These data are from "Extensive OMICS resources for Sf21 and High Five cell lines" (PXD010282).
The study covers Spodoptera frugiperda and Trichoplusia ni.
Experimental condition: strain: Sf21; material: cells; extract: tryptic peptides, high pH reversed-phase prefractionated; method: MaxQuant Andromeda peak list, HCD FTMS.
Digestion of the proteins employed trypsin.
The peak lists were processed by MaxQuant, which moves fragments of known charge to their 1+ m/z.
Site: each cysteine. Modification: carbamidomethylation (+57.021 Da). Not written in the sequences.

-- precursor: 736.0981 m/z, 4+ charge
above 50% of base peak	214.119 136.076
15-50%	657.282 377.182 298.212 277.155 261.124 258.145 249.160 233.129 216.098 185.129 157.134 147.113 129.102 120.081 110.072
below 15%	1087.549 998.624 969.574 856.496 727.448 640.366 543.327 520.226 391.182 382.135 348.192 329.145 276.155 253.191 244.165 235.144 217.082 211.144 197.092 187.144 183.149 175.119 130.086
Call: ALIYLPYSEYCTDHQGLFLHEDEK
Confidence in the match: high
Molecular formula: C134H193N31O42S | Monoisotopic mass: 2940.3640 Da | Precursor error: -0.2 ppm | Bonds covered: 8 of 23 | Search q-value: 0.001 | Species: Spodoptera frugiperda | Residues the ladder does not order: A1-L2, Y4-Q15, G16-L19
Peak assignments:
  147.113 y1 +K
  276.155 y2 +E
  391.182 y3 +D
  520.226 y4 +E
  657.282 y5 +H
  329.145 y5^2
  1087.549 y9
  185.129 b2 +AL
  298.212 b3 +I
  129.102 y1-H2O
  130.086 y1-NH3
  258.145 y2-H2O
  157.134 a2
  183.149 int. LP-CO
  211.144 int. LP
  217.082 int. SE
  233.129 int. PY-CO
  249.160 int. IY-CO
  261.124 int. PY
  277.155 int. IY
  382.135 int. HED
  110.072 imm H
  120.081 imm F
  136.076 imm Y